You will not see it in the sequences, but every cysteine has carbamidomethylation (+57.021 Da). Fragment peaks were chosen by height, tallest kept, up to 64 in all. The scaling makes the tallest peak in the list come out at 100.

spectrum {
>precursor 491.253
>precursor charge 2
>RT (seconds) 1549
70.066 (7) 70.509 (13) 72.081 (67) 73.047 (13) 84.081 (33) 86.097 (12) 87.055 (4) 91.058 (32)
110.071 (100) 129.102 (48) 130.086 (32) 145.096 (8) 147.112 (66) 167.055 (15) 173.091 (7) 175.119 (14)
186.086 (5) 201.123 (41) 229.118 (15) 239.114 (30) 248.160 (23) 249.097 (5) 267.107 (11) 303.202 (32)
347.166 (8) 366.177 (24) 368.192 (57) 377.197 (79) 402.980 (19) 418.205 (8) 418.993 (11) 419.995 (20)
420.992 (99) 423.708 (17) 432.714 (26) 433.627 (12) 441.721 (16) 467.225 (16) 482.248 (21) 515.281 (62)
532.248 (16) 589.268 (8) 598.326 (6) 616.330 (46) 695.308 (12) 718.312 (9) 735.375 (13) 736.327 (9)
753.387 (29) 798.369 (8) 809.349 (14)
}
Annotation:
147.11 → y1 +K
303.20 → y3 +GV
515.28 → y5 +PD
616.33 → y6 +T
753.39 → y7 +H
377.20 → y7^2
441.72 → y8^2 +E
229.12 → b2 +VE
366.18 → b3 +H
467.23 → b4 +T
736.33 → b7 +PDG
418.21 → b8^2 +V
129.10 → y1-H2O
130.09 → y1-NH3
598.33 → y6-H2O
735.38 → y7-H2O
368.19 → y7-H2O^2
432.71 → y8-H2O^2
718.31 → b7-H2O
201.12 → a2
482.25 → p-H2O^2
239.11 → int(HT)
249.10 → int(EH-H2O)
267.11 → int(EH)
70.07 → Imm-P
72.08 → Imm-V
84.08 → Imm-K-NH3
110.07 → Imm-H
Candidate: VEHTPDGVK - very high
Chemical formula: C42H68N12O15; Calculated mass: 980.4927 Da; Matched intensity: 70%; Bond coverage: 7 of 8; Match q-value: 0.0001; Protein: Glycogen phosphorylase, brain form (PYGB, P11216); Position in protein: 207-215; Species: Homo sapiens

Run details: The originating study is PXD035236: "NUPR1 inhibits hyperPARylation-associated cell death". This one is from Homo sapiens. Experimental condition: strain: MiaPaCa-2; material: cell lysate immunoprecipitate; genotype: GFP-NUPR1 overexpression; treatment: control (complete DMEM); time: 24 h; extract: anti-GFP immunoprecipitation (GFP-Trap). Proteins were digested with trypsin. Which instrument and fragmentation? Q Exactive Plus and HCD.